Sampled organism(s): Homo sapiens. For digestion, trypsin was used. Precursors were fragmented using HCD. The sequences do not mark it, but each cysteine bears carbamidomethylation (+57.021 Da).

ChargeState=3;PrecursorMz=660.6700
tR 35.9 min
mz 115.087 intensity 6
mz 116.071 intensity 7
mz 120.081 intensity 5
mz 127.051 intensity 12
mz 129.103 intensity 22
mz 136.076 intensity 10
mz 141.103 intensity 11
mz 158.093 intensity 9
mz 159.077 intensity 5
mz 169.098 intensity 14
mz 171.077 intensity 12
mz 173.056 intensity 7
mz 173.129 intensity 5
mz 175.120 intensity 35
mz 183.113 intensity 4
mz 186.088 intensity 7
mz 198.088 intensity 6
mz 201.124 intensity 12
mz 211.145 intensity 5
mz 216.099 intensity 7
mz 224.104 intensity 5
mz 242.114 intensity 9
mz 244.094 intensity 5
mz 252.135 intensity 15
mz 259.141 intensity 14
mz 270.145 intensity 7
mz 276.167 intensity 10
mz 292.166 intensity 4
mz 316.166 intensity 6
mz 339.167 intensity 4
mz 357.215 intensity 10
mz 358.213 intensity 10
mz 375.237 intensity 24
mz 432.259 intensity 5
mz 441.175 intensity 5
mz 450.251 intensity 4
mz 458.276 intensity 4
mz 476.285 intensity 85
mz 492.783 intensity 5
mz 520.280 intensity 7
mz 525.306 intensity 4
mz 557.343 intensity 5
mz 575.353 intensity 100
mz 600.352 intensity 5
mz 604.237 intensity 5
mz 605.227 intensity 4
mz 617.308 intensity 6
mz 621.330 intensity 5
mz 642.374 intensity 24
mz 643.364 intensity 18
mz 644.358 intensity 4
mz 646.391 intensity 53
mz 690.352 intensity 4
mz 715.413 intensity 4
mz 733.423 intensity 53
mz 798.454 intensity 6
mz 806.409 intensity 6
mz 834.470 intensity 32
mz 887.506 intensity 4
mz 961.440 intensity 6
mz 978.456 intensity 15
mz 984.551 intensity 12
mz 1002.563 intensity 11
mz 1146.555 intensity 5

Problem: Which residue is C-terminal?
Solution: R (arginine).

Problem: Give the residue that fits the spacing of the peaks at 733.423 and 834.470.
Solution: Taking the difference yields 101.047, in agreement with threonine (T), residue mass 101.048.

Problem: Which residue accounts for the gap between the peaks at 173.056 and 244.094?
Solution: Taking the difference yields 71.038, in agreement with alanine (A), residue mass 71.037.

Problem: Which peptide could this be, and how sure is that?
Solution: {"GDANTYKLDPATSAVTVTR": 0.90}

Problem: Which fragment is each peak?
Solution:
| m/z | ion |
|---|---|
| 136.076 | imm. Y |
| 141.103 | internal PA-CO |
| 158.093 | y(1)-NH3+ |
| 159.077 | internal SA |
| 169.098 | internal PA |
| 173.056 | b(2)+ |
| 173.129 | internal VT-CO |
| 175.120 | y(1)+ |
| 183.113 | internal VT-H2O |
| 186.088 | internal AN |
| 201.124 | internal VT |
| 216.099 | a(3)+ |
| 244.094 | b(3)+ |
| 252.135 | internal PAT-H2O |
| 259.141 | y(2)-NH3+ |
| 270.145 | internal PAT |
| 276.167 | y(2)+ |
| 292.166 | internal YK |
| 357.215 | internal KLD |
| 358.213 | y(3)-NH3+ |
| 375.237 | y(3)+ |
| 441.175 | b(5)-H2O+ |
| 458.276 | y(4)-H2O+ |
| 476.285 | y(4)+ |
| 492.783 | y(10)-H2O++ |
| 520.280 | internal YKLD |
| 557.343 | y(5)-H2O+ |
| 575.353 | y(5)+ |
| 604.237 | b(6)-H2O+ |
| 605.227 | b(6)-NH3+ |
| 646.391 | y(6)+ |
| 715.413 | y(7)-H2O+ |
| 733.423 | y(7)+ |
| 834.470 | y(8)+ |
| 887.506 | y(9)-H2O+ |
| 978.456 | b(9)+ |
| 984.551 | y(10)-H2O+ |
| 1002.563 | y(10)+ |
| 1146.555 | b(11)+ |

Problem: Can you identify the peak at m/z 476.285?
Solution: The peak at m/z 476.285 is y(4)+: the last 4 residues (TVTR), charge 1+.

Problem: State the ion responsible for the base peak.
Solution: m/z 575.353 is assigned as y(5)+, that is, the last 5 residues (VTVTR), charge 1+.

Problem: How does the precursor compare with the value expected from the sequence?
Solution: The calculated m/z comes out at 660.6726, for an error of -3.9 ppm.

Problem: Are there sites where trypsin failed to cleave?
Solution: Yes; the enzyme missed 1, after K7.